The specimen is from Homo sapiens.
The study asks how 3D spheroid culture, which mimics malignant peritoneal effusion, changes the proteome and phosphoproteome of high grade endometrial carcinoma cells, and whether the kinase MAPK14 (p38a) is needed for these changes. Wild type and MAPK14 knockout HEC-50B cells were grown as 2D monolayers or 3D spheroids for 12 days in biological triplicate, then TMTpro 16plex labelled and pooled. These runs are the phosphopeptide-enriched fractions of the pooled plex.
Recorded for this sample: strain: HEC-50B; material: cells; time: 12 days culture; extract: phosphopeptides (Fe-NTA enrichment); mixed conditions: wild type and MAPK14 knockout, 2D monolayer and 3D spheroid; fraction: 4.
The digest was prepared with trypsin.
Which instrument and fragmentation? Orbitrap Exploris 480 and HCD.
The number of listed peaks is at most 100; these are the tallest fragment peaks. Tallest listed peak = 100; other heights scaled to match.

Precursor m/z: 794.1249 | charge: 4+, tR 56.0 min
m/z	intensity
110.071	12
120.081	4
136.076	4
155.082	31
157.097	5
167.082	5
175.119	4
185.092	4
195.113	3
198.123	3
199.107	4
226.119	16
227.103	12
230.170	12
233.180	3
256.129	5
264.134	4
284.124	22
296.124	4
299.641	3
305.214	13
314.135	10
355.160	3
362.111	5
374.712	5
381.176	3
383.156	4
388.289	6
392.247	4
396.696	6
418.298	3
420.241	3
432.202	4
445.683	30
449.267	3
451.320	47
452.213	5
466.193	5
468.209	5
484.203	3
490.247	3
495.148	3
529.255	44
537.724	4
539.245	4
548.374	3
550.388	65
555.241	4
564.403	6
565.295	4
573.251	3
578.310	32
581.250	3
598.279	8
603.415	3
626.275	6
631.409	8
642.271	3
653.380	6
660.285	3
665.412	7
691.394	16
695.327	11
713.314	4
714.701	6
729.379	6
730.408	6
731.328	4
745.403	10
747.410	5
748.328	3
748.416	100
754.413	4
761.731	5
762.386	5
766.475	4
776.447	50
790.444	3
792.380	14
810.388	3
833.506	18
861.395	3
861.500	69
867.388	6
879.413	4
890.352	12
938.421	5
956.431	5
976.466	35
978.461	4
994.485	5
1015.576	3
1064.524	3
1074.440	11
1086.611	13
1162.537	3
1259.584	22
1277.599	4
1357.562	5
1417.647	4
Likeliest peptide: (tmtpro)-SGELGLPGAPESSTASAPGEPSPPS(ph)PPC(cam)R
Reliability: high, 99%
Mods: a TMTpro tag on the N-terminus, phosphorylation on S25 and carbamidomethylation on C28; Mass error: -0.1 ppm; Cleavages seen: 14 of 28; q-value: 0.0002; Taxon: Homo sapiens; Neutral mass: 3172.470 Da; Residues whose order the peaks leave open: P7-G8, P10-A17, P18-E20, P21-S22, P23-S25, P27-C28
Labelled peaks: 155.082 [int PG]; 157.097 [int PS-CO]; 167.082 [int PS-H2O]; 175.119 [y(1)]; 185.092 [int PS]; 195.113 [int PP]; 199.107 [int PE-CO]; 226.119 [int PGA]; 227.103 [int PE]; 256.129 [int SAP]; 284.124 [int PGE]; 296.124 [int PES-H2O]; 299.641 [y(5)-H3PO4++]; 305.214 [cleaved tag]; 314.135 [int PES]; 355.160 [int GAPE]; 362.111 [int PPS(ph)]; 381.176 [int PGEP]; 392.247 [b(1)]; 396.696 [y(7)-H3PO4++]; 432.202 [y(3)]; 445.683 [y(7)++]; 449.267 [b(2)]; 452.213 [int PGAPE]; 468.209 [int PGEPS]; 529.255 [y(4)]; 537.724 [y(9)++]; 539.245 [int PGAPES]; 573.251 [int PESSTA]; 578.310 [b(3)]; 598.279 [y(5)-H3PO4]; 691.394 [b(4)]; 695.327 [y(6)-H3PO4]; 730.408 [b(5)-H2O]; 748.416 [b(5)]; 792.380 [y(7)-H3PO4]; 833.506 [a(6)]; 861.500 [b(6)]; 879.413 [y(8)-H3PO4]; 890.352 [y(7)]; 976.466 [y(9)-H3PO4]; 1015.576 [b(8)]; 1074.440 [y(9)]; 1086.611 [b(9)]; 1162.537 [y(11)-H3PO4]; 1259.584 [y(12)-H3PO4]; 1357.562 [y(12)]; 1417.647 [y(14)-H3PO4]